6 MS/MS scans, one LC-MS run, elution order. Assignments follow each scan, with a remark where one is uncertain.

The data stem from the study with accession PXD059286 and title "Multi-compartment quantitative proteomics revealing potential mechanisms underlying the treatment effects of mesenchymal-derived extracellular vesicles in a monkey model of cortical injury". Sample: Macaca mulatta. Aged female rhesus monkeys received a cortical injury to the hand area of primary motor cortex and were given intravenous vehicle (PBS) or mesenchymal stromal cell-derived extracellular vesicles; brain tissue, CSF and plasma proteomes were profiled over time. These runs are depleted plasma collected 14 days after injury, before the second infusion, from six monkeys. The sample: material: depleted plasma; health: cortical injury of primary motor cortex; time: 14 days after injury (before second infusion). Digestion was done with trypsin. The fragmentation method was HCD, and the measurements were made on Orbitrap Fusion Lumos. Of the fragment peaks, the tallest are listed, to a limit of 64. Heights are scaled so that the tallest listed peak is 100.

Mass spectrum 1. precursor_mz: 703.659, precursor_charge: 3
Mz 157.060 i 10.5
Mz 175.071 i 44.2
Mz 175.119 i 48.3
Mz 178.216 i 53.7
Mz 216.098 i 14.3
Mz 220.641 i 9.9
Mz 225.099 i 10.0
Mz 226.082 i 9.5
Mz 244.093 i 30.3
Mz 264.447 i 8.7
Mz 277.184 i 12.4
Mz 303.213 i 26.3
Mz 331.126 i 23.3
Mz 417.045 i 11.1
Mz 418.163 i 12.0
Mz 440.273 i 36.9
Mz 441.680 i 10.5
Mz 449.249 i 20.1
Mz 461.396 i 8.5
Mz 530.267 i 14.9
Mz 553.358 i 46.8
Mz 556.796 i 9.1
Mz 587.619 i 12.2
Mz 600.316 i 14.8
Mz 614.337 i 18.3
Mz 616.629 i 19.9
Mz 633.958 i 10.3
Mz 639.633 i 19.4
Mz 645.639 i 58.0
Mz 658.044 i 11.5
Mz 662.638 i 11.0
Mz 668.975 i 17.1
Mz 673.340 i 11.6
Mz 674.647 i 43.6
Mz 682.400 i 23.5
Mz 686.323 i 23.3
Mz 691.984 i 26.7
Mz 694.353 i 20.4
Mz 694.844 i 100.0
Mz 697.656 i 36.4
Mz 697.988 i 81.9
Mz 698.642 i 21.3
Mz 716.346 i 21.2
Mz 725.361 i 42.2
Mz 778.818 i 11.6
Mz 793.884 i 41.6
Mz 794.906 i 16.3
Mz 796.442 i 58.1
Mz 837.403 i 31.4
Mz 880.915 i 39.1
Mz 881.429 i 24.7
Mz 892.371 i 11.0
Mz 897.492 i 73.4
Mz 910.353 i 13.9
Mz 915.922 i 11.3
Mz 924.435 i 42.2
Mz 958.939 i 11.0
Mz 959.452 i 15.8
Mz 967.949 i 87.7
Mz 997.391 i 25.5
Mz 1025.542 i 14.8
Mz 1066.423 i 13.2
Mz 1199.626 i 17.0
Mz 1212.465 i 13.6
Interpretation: SSSSSSHSYSSQTNEIHKR, 0.99
Modifications: none | Theoretical neutral mass: 2107.9519 Da | Bonds covered: 17 of 18 | Order taken from the database: S8-Y9
Interpreted peaks: 175.119 y1 | 303.213 y2 | 440.273 y3 | 220.641 y3²⁺ | 553.358 y4 | 277.184 y4²⁺ | 682.400 y5 | 796.442 y6 | 897.492 y7 | 449.249 y7²⁺ | 1025.542 y8 | 556.796 y9²⁺ | 1199.626 y10 | 600.316 y10²⁺ | 725.361 y12²⁺ | 793.884 y13²⁺ | 837.403 y14²⁺ | 880.915 y15²⁺ | 924.435 y16²⁺ | 616.629 y16³⁺ | 967.949 y17²⁺ | 645.639 y17³⁺ | 674.647 y18³⁺ | 175.071 b2 | 910.353 b9 | 997.391 b10 | 1212.465 b12 | 778.818 b15²⁺ | 673.340 y11-NH3²⁺ | 716.346 y12-H2O²⁺ | 915.922 y16-NH3²⁺ | 959.452 y17-NH3²⁺ | 157.060 b2-H2O | 244.093 b3-H2O | 331.126 b4-H2O | 418.163 b5-H2O | 1066.423 b11-H2O | 697.656 p-H2O³⁺ | 697.988 p-NH3³⁺ | 216.098 int(SQ) | 225.099 int(SH)

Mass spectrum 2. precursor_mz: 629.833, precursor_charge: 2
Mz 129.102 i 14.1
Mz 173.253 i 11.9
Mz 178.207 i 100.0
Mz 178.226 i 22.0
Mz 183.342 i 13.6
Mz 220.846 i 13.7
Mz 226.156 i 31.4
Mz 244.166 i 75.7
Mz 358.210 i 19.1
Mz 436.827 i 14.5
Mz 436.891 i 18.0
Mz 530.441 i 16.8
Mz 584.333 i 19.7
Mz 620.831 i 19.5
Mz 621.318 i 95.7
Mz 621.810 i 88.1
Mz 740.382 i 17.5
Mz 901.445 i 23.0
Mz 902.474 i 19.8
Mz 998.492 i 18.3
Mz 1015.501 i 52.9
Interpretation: C[+57.0215]REVKVENPK, 0.60 or something unlisted, 0.40
Interpreted peaks: 244.166 y2 | 358.210 y3 | 901.445 b7 | 1015.501 b8 | 129.102 y1-H2O | 226.156 y2-H2O | 998.492 b8-NH3 | 620.831 p-H2O²⁺ | 621.318 p-NH3²⁺

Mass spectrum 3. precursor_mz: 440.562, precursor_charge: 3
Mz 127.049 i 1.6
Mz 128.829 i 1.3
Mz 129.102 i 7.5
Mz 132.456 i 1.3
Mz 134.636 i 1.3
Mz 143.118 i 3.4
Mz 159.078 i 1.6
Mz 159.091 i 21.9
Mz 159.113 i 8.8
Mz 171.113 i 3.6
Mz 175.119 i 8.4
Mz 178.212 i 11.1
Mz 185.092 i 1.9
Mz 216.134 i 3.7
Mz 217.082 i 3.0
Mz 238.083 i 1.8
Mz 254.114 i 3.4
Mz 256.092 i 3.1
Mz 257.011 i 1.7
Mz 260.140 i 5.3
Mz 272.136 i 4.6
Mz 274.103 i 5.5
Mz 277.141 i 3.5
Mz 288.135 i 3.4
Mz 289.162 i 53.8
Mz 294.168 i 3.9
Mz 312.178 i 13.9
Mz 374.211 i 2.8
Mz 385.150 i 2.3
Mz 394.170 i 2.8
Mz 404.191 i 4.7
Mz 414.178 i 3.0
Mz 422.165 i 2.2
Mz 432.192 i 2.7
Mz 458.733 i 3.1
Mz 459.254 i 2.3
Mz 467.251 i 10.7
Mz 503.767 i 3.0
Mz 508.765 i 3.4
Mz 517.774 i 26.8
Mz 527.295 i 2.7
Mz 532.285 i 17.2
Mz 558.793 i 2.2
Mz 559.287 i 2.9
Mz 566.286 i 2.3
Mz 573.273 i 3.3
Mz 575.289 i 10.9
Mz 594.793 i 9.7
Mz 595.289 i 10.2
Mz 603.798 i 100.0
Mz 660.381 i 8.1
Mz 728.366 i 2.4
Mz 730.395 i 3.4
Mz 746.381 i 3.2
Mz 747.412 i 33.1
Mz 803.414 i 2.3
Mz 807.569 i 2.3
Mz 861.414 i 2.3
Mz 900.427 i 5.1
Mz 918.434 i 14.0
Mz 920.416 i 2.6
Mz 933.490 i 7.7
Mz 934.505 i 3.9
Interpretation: IGDTWSKKDNR, 0.99
Modifications: none | Theoretical neutral mass: 1318.6630 Da | Bonds covered: 10 of 10 | Source protein: Fibronectin (FN1, G7N8U7) | Order taken from the database: none
Interpreted peaks: 175.119 y1 | 289.162 y2 | 404.191 y3 | 532.285 y4 | 660.381 y5 | 747.412 y6 | 374.211 y6²⁺ | 933.490 y7 | 467.251 y7²⁺ | 517.774 y8²⁺ | 575.289 y9²⁺ | 603.798 y10²⁺ | 171.113 b2 | 573.273 b5 | 272.136 y2-NH3 | 730.395 y6-NH3 | 458.733 y7-NH3²⁺ | 508.765 y8-H2O²⁺ | 566.286 y9-H2O²⁺ | 594.793 y10-H2O²⁺ | 595.289 y10-NH3²⁺ | 143.118 a2 | 216.134 int(SK) | 217.082 int(DT) | 256.092 int(GDT-H2O) | 260.140 int(TW-CO) | 274.103 int(GDT) | 288.135 int(TW) | 459.254 int(SKKD) | 159.091 imm(W)

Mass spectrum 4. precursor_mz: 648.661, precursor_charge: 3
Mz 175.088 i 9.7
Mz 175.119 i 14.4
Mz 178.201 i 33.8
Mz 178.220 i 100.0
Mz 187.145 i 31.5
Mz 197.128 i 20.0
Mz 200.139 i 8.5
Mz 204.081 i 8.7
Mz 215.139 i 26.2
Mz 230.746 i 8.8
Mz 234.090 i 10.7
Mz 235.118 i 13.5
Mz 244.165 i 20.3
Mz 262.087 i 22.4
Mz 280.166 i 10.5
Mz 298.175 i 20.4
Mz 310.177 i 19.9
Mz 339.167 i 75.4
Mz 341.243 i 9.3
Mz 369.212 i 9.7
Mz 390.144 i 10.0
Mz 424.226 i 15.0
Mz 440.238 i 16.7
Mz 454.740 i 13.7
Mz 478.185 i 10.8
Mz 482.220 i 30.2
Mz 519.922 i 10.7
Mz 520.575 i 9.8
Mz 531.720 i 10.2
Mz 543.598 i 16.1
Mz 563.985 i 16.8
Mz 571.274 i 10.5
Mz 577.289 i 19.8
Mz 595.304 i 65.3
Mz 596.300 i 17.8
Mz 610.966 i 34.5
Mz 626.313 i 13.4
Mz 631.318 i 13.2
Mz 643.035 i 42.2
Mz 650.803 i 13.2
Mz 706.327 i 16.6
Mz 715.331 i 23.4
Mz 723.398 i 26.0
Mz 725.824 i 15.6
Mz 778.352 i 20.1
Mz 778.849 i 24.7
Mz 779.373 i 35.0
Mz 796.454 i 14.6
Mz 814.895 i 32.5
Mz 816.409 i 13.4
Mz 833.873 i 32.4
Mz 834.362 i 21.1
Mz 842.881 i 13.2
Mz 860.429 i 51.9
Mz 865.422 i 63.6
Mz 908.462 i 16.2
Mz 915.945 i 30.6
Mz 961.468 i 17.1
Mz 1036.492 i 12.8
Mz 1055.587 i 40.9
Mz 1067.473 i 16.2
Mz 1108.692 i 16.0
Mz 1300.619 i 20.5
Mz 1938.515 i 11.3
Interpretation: ITTAKENYDNAKLFC[+57.0215]R, 0.99
Modifications: carbamidomethylation on C15 | Theoretical neutral mass: 1942.9571 Da | Bonds covered: 11 of 15 | Order taken from the database: N7-D9, N10-A11, F14-C15
Interpreted peaks: 175.119 y1 | 482.220 y3 | 595.304 y4 | 723.398 y5 | 454.740 y7²⁺ | 1300.619 y10 | 650.803 y10²⁺ | 715.331 y11²⁺ | 779.373 y12²⁺ | 814.895 y13²⁺ | 543.598 y13³⁺ | 865.422 y14²⁺ | 915.945 y15²⁺ | 610.966 y15³⁺ | 215.139 b2 | 1036.492 b9 | 577.289 y4-H2O | 706.327 y11-H2O²⁺ | 197.128 b2-H2O | 298.175 b3-H2O | 369.212 b4-H2O | 187.145 a2
Probable co-eluting peptide: TC[+57.0215]QSWSSM[+15.9949]TPHWHQR, charge 3, m/z 648.95; its peaks: 262.087 b2 | 390.144 b3 | 440.238 y3 | 626.313 y4 | 860.429 y6

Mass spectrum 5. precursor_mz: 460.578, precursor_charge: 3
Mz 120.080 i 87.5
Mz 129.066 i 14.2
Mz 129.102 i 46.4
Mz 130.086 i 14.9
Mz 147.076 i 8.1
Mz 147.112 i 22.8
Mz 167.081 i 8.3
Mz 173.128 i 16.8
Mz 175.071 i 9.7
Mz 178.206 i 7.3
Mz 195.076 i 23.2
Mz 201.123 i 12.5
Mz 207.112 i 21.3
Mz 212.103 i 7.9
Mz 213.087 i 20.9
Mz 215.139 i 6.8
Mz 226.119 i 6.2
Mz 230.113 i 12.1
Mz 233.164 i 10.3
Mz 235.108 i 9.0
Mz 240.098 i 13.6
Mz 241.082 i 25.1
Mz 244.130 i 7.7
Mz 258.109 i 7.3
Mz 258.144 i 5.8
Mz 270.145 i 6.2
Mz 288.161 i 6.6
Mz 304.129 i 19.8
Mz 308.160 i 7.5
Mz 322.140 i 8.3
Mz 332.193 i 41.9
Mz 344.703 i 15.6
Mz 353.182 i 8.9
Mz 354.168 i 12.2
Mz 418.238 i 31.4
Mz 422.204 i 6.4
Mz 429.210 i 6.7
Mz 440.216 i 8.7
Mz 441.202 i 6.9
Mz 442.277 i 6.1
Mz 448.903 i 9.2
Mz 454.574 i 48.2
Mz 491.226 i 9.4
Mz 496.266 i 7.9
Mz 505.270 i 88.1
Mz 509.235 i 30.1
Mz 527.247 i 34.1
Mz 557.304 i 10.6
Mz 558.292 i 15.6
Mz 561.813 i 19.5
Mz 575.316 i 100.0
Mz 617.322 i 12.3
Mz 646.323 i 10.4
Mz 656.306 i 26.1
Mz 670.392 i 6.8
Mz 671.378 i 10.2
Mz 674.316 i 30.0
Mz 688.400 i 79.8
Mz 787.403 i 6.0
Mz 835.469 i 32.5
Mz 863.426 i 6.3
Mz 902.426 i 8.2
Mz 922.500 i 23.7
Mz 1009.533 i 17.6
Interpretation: QELSSFIDKGQK, 0.99
Modifications: none | Theoretical neutral mass: 1378.7092 Da | Bonds covered: 8 of 11 | Source protein: Vitamin D-binding protein (GC, F6WR51) | Order taken from the database: Q1-E2, D8-K9, G10-Q11
Interpreted peaks: 147.112 y1 | 332.193 y3 | 575.316 y5 | 288.161 y5²⁺ | 688.400 y6 | 344.703 y6²⁺ | 835.469 y7 | 418.238 y7²⁺ | 922.500 y8 | 1009.533 y9 | 505.270 y9²⁺ | 561.813 y10²⁺ | 258.109 b2 | 129.102 y1-H2O | 130.086 y1-NH3 | 258.144 y2-NH3 | 442.277 y4-H2O | 557.304 y5-H2O | 558.292 y5-NH3 | 670.392 y6-H2O | 671.378 y6-NH3 | 496.266 y9-H2O²⁺ | 617.322 y11-H2O²⁺ | 240.098 b2-H2O | 241.082 b2-NH3 | 353.182 b3-H2O | 354.168 b3-NH3 | 440.216 b4-H2O | 441.202 b4-NH3 | 527.247 b5-H2O | 674.316 b6-H2O | 787.403 b7-H2O | 902.426 b8-H2O | 230.113 a2 | 454.574 p-H2O³⁺ | 147.076 int(SS-CO) | 173.128 int(LS-CO) | 175.071 int(SS) | 201.123 int(LS) | 207.112 int(SF-CO) | 235.108 int(SF) | 244.130 int(DK) | 304.129 int(SSF-H2O) | 322.140 int(SSF) | 429.210 int(DKGQ) | 120.080 imm(F)

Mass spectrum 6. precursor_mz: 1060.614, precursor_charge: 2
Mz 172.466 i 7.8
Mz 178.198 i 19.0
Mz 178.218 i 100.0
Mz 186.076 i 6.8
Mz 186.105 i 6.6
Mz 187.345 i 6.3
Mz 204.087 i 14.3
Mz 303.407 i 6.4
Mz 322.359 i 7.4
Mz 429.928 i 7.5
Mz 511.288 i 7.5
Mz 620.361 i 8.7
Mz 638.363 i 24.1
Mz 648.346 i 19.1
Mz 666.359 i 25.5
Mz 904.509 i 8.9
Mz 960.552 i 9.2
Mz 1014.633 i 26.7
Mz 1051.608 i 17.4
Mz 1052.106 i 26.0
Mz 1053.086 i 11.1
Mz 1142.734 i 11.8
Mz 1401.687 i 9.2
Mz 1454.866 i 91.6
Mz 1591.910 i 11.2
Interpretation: LSINTHPSQKPLSITVRTK, 0.90
Modifications: none | Theoretical neutral mass: 2119.2113 Da | Bonds covered: 5 of 18 | Order taken from the database: L1-S2, I3-T5, P7-Q9, P11-K19
Interpreted peaks: 1014.633 y9 | 1142.734 y10 | 1454.866 y13 | 1591.910 y14 | 960.552 y17²⁺ | 666.359 b6 | 511.288 b5-H2O | 648.346 b6-H2O | 638.363 a6 | 1051.608 p-H2O²⁺ | 1052.106 p-NH3²⁺